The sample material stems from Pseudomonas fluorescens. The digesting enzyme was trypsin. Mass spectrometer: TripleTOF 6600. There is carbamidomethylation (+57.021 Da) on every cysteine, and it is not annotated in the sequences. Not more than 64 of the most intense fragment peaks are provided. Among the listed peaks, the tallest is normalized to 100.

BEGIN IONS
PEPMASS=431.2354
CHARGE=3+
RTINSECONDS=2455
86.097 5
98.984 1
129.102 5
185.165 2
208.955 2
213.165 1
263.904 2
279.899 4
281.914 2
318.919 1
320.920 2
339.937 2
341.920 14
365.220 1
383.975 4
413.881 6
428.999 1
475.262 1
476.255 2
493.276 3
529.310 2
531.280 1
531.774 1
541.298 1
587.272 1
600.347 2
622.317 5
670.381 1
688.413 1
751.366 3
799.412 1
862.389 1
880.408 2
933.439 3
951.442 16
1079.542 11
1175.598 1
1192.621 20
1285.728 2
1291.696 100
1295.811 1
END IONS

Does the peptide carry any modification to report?
None.

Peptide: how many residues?
It has 11 residues.

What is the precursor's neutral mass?
Taking the proton mass 1.00728 off the m/z and then multiplying by 3 gives 1290.684 Da.

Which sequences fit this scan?
1) VLKAEEEQFAK (confidence 99%)

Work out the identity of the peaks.
365.220 y3, 493.276 y4, 622.317 y5, 751.366 y6, 880.408 y7, 951.442 y8, 1079.542 y9, 1192.621 y10, 670.381 b6, 799.412 b7, 129.102 y1-H2O, 476.255 y4-NH3, 862.389 y7-H2O, 933.439 y8-H2O, 1175.598 y10-NH3, 185.165 a2, 1291.696 p, 86.097 L/I immonium